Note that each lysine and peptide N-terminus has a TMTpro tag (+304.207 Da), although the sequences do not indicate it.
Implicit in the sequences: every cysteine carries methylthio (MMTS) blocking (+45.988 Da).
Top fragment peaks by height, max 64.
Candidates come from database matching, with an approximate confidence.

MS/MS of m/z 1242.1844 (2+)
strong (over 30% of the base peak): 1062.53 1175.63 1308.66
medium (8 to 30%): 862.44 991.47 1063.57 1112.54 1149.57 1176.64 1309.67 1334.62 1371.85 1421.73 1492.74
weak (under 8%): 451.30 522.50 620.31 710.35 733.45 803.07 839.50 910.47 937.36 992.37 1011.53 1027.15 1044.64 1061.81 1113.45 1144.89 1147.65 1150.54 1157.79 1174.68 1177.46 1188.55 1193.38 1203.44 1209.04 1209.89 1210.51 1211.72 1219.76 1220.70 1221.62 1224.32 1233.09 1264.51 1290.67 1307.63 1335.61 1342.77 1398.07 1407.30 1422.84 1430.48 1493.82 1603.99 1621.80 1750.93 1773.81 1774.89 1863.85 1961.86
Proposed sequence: SVELEEALPVTTAEGMAK - confident, 99%
Chemical formula: C96[13C]14H185N21[15N]4O36S; Matched intensity: 76%; Cleavages seen: 13 of 17; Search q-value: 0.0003; Protein: Histone H1.10 (H1-10, Q92522); Protein positions: 2-19; Neutral mass: 2482.354 Da; Order not shown by the fragments: S1-E3, P9-V10, G15-M16
Annotated peaks: 451.30 (y1), 620.31 (b3), 710.35 (y4), 733.45 (b4), 839.50 (y5), 862.44 (b5), 910.47 (y6), 991.47 (b6), 992.37 (b6 iso1), 1011.53 (y7), 1044.64 (b7-H2O), 1062.53 (b7), 1063.57 (b7 iso1), 1112.54 (y8), 1113.45 (y8 iso1), 1147.65 (a8), 1175.63 (b8), 1176.64 (b8 iso1), 1233.09 (p-H2O^2+), 1290.67 (y10-H2O), 1308.66 (y10), 1309.67 (y10 iso1), 1371.85 (b10), 1421.73 (y11), 1422.84 (y11 iso1), 1492.74 (y12), 1493.82 (y12 iso1), 1621.80 (y13), 1750.93 (y14), 1773.81 (b14), 1774.89 (b14 iso1), 1863.85 (y15), 1961.86 (b16)

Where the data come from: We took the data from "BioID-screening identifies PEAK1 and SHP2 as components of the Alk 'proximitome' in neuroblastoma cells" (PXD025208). The sample derives from Homo sapiens. Recorded for this sample: strain: neuroblastoma cell line expressing inducible ALK-BirA*; material: cells; extract: streptavidin pull-down of biotinylated proteins. Digestion was done with trypsin. The measurements used Orbitrap Fusion Lumos as the mass spectrometer and CID for fragmentation. Fragment tolerance: 0.5 m/z.